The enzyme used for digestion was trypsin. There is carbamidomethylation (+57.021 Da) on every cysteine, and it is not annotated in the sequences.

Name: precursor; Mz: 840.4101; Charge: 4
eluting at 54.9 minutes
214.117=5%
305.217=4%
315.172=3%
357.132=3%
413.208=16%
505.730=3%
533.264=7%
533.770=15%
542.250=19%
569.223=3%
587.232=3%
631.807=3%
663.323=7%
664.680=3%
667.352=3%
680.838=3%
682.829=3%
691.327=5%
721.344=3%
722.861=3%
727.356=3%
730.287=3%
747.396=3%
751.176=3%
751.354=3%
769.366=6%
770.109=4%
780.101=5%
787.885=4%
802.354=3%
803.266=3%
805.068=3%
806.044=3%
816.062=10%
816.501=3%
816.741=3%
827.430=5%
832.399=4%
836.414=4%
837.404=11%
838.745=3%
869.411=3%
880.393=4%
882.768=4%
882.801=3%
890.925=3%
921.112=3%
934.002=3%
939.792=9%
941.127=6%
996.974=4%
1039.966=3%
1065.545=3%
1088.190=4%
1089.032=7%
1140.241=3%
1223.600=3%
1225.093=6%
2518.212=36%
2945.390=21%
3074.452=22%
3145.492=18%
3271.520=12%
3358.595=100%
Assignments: b2 214.12, b4 413.21, y10(2+) 533.26, b5 542.25, y29(4+) 769.37, y23(3+) 816.06, y25(3+) 882.77, y27(3+) 939.79, y10 1065.55, y23(2+) 1223.60, y29 3074.45, y30 3145.49, precursor 3358.60
Possible sequences:
- VNAQEGNSLPVSAFKDYVDGTTPSGSAAYEKR (low)